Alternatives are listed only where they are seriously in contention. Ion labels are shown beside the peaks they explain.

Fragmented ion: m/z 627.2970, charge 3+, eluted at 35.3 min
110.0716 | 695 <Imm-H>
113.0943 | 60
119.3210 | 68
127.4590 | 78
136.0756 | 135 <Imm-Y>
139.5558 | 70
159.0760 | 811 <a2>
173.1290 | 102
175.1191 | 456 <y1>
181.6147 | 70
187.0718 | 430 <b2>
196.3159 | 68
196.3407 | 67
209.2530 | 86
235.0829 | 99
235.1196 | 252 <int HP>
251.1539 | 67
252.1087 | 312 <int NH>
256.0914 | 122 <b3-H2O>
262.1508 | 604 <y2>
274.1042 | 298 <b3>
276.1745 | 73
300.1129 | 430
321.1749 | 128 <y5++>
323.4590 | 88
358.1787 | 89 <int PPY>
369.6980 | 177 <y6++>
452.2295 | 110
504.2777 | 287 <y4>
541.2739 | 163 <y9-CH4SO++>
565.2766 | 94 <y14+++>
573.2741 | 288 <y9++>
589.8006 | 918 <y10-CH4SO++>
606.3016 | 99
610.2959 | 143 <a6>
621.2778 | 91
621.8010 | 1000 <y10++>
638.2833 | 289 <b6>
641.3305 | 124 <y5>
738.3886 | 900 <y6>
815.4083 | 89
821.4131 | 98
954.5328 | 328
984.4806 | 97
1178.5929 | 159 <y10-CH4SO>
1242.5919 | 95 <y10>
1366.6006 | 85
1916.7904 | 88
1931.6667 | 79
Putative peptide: DASLNHPPYM(+15.99)PHLESR (prob. 0.99)
Modifications: oxidation on M10
Formula: C81H122N24O26S
Monoisotopic mass: 1878.8683 Da
Matched intensity: 78%
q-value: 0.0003
Source protein: Maltase-glucoamylase (MGAM, O43451)
Protein positions: 1438-1453
Taxon: Homo sapiens
Order not fixed by the main ion series: D1-A2, L4-H6, P8-M10, L13-E14

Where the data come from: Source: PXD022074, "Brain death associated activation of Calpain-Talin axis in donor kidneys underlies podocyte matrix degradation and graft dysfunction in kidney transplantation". The origin of the sample is Homo sapiens. The sample: run type: fraction series; material: kidney cortex biopsy, pooled; fraction: gel slice 03. The protease used was trypsin. Acquisition instrument: Q Exactive HF.